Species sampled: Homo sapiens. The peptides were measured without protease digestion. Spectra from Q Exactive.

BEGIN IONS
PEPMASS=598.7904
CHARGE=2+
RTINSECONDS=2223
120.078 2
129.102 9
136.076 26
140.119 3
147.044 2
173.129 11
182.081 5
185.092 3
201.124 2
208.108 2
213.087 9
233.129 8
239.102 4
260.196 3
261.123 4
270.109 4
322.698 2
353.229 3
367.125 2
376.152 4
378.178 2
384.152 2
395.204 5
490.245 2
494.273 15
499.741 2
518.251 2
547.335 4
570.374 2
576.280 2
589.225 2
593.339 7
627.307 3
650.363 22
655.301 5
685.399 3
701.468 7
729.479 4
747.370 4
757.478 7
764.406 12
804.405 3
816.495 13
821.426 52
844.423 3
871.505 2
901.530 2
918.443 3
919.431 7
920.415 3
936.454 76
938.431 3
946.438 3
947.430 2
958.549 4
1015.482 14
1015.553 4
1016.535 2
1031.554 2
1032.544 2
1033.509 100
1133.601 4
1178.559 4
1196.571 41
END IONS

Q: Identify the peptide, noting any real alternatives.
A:
1. YPDGNGVVRGY - firm

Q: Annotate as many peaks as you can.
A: immonium Y = 136.076, y(1) = 182.081, internal-PD-CO = 185.092, internal-PD = 213.087, a(2) = 233.129, y(2) = 239.102, b(2) = 261.123, internal-PDG = 270.109, b(3) = 376.152, y(3)-NH3 = 378.178, internal-PDGN = 384.152, y(3) = 395.204, y(4) = 494.273, b(10)-NH3++ = 499.741, y(5) = 593.339, y(6) = 650.363, y(7) = 764.406, y(8)-NH3 = 804.405, y(8) = 821.426, y(9)-H2O = 918.443, y(9)-NH3 = 919.431, y(9) = 936.454, y(10) = 1033.509, precursor = 1196.571

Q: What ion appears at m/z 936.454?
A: m/z 936.454 is assigned as y(9), that is, the last 9 residues (DGNGVVRGY), charge 1+.